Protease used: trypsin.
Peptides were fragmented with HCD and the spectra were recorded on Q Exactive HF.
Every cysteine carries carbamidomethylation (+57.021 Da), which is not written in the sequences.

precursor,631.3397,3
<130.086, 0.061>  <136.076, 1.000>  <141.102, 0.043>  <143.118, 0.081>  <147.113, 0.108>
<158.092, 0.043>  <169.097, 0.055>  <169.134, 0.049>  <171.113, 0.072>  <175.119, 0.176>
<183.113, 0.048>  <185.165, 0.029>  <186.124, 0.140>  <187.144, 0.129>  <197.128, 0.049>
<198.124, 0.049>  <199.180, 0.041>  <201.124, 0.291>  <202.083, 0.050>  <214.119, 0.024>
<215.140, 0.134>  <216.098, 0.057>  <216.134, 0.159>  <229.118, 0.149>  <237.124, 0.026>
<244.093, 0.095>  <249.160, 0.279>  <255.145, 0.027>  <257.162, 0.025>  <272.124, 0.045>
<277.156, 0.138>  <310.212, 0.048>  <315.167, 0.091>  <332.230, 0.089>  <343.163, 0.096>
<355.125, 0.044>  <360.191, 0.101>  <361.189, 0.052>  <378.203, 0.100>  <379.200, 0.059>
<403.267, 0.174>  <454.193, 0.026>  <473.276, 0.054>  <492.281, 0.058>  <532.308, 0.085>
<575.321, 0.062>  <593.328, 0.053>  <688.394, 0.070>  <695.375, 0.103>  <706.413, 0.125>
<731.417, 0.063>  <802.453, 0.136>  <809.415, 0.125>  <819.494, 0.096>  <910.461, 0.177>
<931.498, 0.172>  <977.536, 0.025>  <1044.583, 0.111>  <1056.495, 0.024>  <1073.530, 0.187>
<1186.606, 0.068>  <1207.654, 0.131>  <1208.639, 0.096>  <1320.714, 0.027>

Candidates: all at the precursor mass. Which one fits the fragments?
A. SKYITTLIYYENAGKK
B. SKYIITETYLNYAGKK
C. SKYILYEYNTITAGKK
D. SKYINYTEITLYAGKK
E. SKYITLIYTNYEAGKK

Choice E (SKYITLIYTNYEAGKK). A count of matched b and y ions gives 8 for A, 9 for B, 7 for C, 7 for D and 15 for E.

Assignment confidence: high, 99%
Marked peaks: y1-NH3 (130.086); immonium Y (136.076); y1 (147.113); int(GK) (186.124); int(IT-CO) (187.144); int(IT-H2O) (197.128); b2-H2O (198.124); int(IT) (215.140); int(TN) (216.098); b2 (216.134); int(YI-CO) (249.160); int(AGK) (257.162); int(YI) (277.156); y3 (332.230); int(YIT-H2O) (360.191); b3-H2O (361.189); int(YIT) (378.203); b3 (379.200); y4 (403.267); b4 (492.281); y5 (532.308); b5-H2O (575.321); b5 (593.328); b6-H2O (688.394); y6 (695.375); b6 (706.413); y7 (809.415); b7 (819.494); y8 (910.461); y9-NH3 (1056.495); y9 (1073.530); y10 (1186.606)